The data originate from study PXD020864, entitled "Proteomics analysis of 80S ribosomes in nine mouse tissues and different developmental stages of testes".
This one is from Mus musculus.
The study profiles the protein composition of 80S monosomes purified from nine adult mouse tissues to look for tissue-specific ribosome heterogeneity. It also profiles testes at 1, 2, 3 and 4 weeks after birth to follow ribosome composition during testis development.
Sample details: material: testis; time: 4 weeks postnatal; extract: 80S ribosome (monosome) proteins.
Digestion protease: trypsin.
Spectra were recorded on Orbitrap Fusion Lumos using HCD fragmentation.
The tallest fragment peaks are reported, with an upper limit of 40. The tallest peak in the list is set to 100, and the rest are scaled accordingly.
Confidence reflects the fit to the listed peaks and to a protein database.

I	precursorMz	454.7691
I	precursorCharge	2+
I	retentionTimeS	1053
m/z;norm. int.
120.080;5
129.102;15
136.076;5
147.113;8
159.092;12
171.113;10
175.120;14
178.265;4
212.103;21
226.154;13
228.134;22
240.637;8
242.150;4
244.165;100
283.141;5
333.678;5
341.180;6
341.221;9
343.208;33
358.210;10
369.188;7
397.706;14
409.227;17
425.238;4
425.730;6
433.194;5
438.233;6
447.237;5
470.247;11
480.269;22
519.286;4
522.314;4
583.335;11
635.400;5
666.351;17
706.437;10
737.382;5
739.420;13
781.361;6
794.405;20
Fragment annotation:
- y1, 175.120
- y3, 409.227
- y4, 522.314
- y5, 635.400
- y6, 706.437
Ranking:
  TTALIPHR - 0.90
Modifications: none | Precursor mass error: -0.3 ppm | Bonds covered: 5 of 7 | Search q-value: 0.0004 | Species: Mus musculus | Measured neutral mass: 907.524 Da | Order not shown by the fragments: P6-H7